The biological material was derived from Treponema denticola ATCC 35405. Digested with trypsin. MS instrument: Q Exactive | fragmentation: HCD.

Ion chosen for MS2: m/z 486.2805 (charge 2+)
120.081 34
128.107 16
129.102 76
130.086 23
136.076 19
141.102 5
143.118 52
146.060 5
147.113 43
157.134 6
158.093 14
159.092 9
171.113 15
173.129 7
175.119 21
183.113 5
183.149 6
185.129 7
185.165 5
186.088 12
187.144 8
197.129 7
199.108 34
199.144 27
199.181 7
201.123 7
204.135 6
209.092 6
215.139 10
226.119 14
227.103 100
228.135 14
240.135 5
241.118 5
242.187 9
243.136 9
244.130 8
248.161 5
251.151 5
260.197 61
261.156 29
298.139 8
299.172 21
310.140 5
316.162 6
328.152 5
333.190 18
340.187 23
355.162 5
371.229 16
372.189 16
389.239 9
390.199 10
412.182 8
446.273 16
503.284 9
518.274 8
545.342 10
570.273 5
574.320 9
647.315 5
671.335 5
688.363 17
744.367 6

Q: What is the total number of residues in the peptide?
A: Residues: 9.

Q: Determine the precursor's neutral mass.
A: The value is 970.546 Da, the product of (m/z − 1.00728) and 2.

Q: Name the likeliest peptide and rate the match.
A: GLINALENK
Estimated probability: 0.99
Could also be: none close

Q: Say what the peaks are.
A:
129.102	y1-H2O
130.086	y1-NH3
143.118	a2
147.113	y1
171.113	b2
244.130	y2-NH3
261.156	y2
299.172	int INA
372.189	y3-H2O
390.199	y3
503.284	y4
574.320	y5
671.335	y6-NH3
688.363	y6

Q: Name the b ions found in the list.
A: b2.

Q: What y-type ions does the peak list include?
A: y1, y2, y3, y4, y5 and y6.